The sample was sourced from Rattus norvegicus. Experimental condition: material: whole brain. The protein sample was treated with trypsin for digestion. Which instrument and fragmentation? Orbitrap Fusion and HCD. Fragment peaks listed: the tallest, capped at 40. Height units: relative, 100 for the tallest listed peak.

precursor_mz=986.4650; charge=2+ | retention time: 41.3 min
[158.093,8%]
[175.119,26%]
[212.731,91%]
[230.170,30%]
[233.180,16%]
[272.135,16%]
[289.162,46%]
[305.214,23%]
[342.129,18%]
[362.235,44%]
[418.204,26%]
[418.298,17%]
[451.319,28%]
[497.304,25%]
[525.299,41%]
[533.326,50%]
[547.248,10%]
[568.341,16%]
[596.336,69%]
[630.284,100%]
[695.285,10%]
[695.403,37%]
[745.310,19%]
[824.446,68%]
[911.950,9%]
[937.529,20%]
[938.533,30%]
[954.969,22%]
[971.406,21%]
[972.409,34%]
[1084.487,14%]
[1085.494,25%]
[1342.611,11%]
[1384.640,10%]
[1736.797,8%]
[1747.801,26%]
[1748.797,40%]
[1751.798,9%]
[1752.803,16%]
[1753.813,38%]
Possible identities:
- (+304.21)-GYAVELPEDM(+15.99)EENR (secure)
PTMs: a TMTpro tag on the N-terminus and oxidation on M10
Calculated monoisotopic mass: 1970.9216 Da
Backbone bonds with an ion: 10 of 13
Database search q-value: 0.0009
Organism: Rattus norvegicus
Measured neutral mass: 1970.915 Da
Residues the ladder does not order: P7-M10
Fragment assignments:
158.093  y1-NH3
175.119  y1
272.135  y2-NH3
289.162  y2
305.214  cleaved tag
342.129  int. PED
362.235  b1
418.204  y3
497.304  a2
525.299  b2
547.248  y4
568.341  a3
596.336  b3
630.284  y5-CH4SO
695.403  b4
745.310  y6-CH4SO
824.446  b5
937.529  b6
971.406  y8-CH4SO
1084.487  y9-CH4SO